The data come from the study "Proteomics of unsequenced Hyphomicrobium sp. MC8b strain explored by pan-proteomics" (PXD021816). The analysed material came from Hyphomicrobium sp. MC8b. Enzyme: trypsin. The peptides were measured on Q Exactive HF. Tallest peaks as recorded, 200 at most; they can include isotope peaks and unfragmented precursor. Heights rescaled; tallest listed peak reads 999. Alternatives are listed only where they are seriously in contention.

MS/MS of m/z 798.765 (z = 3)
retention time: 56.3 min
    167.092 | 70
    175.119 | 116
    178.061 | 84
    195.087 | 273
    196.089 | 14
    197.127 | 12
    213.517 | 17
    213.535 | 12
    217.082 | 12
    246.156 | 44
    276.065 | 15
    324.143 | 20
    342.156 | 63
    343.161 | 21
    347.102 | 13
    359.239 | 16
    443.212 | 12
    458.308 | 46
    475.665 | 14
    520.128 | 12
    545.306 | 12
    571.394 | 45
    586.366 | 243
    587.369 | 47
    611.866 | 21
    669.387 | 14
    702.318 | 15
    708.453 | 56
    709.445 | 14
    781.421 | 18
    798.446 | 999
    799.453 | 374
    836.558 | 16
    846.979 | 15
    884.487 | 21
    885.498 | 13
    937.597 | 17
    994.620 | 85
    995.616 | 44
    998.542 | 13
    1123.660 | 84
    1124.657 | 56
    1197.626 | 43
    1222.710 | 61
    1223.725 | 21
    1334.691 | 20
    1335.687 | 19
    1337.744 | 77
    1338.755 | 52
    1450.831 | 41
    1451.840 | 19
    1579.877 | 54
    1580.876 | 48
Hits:
1. GHFTSTAIELDVEGTKHIVLAR (firm)
Elemental formula: C106H172N30O33 | Theoretical neutral mass: 2393.2703 Da | Share of listed intensity explained: 42% | Bonds covered: 18 of 21 | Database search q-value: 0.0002 | Precursor neutral mass: 2393.273 Da
Peak annotations:
167.092  a2+
175.119  y1+
195.087  b2+
196.089  b2+ isotope
246.156  y2+
324.143  b3-H2O+
342.156  b3+
343.161  b3+ isotope
359.239  y3+
443.212  b4+
458.308  y4+
571.394  y5+
611.866  y11++
669.387  y12++
702.318  b7+
708.453  y6+
836.558  y7+
846.979  y15++
937.597  y8+
994.620  y9+
995.616  y9+ isotope
1123.660  y10+
1124.657  y10+ isotope
1222.710  y11+
1337.744  y12+
1338.755  y12+ isotope
1450.831  y13+
1451.840  y13+ isotope
1579.877  y14+
1580.876  y14+ isotope